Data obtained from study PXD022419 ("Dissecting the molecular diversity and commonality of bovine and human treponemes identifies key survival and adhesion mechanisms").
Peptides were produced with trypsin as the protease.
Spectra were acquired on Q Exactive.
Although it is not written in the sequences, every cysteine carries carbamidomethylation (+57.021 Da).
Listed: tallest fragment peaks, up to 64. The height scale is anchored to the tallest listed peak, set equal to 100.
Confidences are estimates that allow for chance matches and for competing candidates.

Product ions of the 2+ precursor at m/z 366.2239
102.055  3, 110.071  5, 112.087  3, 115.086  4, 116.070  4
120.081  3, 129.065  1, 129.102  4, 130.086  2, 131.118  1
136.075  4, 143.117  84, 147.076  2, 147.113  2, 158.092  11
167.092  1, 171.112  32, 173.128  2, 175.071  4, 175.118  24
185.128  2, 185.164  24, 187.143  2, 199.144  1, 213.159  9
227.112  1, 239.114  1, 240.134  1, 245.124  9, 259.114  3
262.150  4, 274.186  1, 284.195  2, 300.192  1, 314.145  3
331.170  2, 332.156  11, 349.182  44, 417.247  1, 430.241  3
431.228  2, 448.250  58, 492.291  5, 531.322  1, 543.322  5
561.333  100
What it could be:
* AVLVSSR (prob. 99%)
Theoretical neutral mass: 730.4337 Da
Error: -0.7 ppm
Cleavages seen: 5 of 6
Source protein: Electron transfer flavoprotein alpha/beta-subunit N-terminal domain-containing protein (HMPREF9195_00089, A0AA87NU80)
Location: 81-87
Residues whose order the peaks leave open: A1-V2
Explained peaks: y1 +R = 175.118, y2 +S = 262.150, y3 +S = 349.182, y4 +V = 448.250, y5 +L = 561.333, b2 +AV = 171.112, b3 +L = 284.195, y1-NH3 = 158.092, y2-NH3 = 245.124, y3-H2O = 331.170, y3-NH3 = 332.156, y4-H2O = 430.241, y4-NH3 = 431.228, y5-H2O = 543.322, a2 = 143.117, int. SS-CO = 147.076, int. SS = 175.071, int. VL-CO = 185.164, int. VL = 213.159, int. LVS = 300.192, imm(R-NH3) = 112.087